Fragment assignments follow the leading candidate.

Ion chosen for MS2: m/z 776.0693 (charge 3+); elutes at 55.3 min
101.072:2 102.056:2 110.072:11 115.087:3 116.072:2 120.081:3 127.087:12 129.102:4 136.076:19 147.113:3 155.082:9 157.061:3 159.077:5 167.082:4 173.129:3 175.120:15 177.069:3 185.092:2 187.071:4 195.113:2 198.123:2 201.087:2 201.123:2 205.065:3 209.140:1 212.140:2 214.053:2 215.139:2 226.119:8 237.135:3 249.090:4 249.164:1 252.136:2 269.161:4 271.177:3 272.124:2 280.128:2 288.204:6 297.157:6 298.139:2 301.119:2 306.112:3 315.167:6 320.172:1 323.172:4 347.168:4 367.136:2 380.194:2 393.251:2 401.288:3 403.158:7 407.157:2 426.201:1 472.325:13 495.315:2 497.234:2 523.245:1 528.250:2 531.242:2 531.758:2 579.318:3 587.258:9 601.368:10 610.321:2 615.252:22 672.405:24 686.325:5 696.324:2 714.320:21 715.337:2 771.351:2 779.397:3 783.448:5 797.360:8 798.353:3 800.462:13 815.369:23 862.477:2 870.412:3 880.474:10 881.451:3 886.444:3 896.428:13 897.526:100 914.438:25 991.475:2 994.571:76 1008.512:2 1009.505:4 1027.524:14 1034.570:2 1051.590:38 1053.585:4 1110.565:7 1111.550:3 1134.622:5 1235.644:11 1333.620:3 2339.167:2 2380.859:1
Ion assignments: 101.072 immonium Q, 102.056 immonium E, 110.072 immonium H, 127.087 int(GP-CO), 136.076 immonium Y, 155.082 int(GP), 159.077 a2, 173.129 int(VT-CO), 175.120 y1, 177.069 int(M[+15.9949]G-CO), 187.071 b2, 195.113 int(PP), 198.123 int(PQ-CO), 201.087 int(AE), 201.123 int(VT), 205.065 int(M[+15.9949]G), 209.140 int(HV-CO), 215.139 int(IT), 226.119 int(PQ), 237.135 int(HV), 249.090 int(TM[+15.9949]), 252.136 int(GPP), 271.177 y2-NH3, 272.124 int(AEA), 288.204 y2, 297.157 int(PQA), 306.112 int(TM[+15.9949]G), 323.172 int(PPQ), 380.194 int(GPPQ), 401.288 y3, 407.157 b4, 426.201 int(PQAE), 472.325 y4, 497.234 int(PQAEA), 587.258 a6, 601.368 y5, 610.321 int(PQAEAI), 615.252 b6, 672.405 y6, 686.325 a7, 714.320 b7, 715.337 b14^2, 797.360 b8-H2O, 800.462 y7, 815.369 b8, 886.444 a9, 896.428 b9-H2O, 914.438 b9, 994.571 y9, 1009.505 b10-H2O, 1027.524 b10, 1034.570 y10-NH3, 1051.590 y10, 1110.565 b11-H2O, 1134.622 y11-CH4SO
Ranked matches:
#1 DAYGAHVTVITM[+15.9949]GPPQAEAILR (confidence 0.99)
Molecular formula: C102H164N28O32S
Explained intensity: 68%
Bonds covered: 17 of 21
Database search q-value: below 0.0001
Source protein: Electron transfer flavoprotein subunit beta (etfB, A0A0B7GYW9)
Residues: 50-71
Order not fixed by the main ion series: D1-A2, Y3-G4, A5-H6, T11-M12

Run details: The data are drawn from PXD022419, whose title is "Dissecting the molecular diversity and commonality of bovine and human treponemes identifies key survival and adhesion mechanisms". Sample conditions: material: cell pellet. Proteins were cut into peptides with trypsin. Acquisition was done on Q Exactive.